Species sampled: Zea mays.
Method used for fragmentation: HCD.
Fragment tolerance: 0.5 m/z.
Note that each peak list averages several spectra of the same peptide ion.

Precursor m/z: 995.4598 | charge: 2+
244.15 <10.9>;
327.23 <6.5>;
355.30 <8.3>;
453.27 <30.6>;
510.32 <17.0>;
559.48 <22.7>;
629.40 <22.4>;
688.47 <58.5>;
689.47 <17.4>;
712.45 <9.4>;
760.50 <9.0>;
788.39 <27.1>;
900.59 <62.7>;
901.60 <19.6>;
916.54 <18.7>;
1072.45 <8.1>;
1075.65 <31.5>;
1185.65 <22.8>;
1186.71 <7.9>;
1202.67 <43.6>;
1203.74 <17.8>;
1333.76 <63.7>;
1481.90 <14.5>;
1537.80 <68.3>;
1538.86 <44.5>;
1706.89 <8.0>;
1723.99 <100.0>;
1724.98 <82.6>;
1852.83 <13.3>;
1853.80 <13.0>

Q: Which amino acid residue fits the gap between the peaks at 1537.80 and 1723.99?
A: Between the peaks lies a gap of 186.19, matching tryptophan (W), for which the residue mass is 186.08.

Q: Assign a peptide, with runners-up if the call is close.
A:
- HEWGFMQSSPDEASLLR | 99%

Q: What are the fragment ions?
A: 559.48 [y(5)], 688.47 [y(6)], 900.59 [y(8)], 1202.67 [y(11)], 1333.76 [y(12)], 1537.80 [y(14)], 1723.99 [y(15)], 1852.83 [y(16)], 453.27 [b(3)], 510.32 [b(4)], 788.39 [b(6)], 916.54 [b(7)], 1185.65 [y(11)-NH3], 1706.89 [y(15)-NH3], 1072.45 [b(9)-H2O], 629.40 [a(5)], 760.50 [a(6) or y(14)-H2O^2], 689.47 [y(6) iso1], 901.60 [y(8) iso1], 1186.71 [y(11)-NH3 iso1], 1203.74 [y(11) iso1], 1538.86 [y(14) iso1], 1724.98 [y(15) iso1], 1853.80 [y(16) iso1]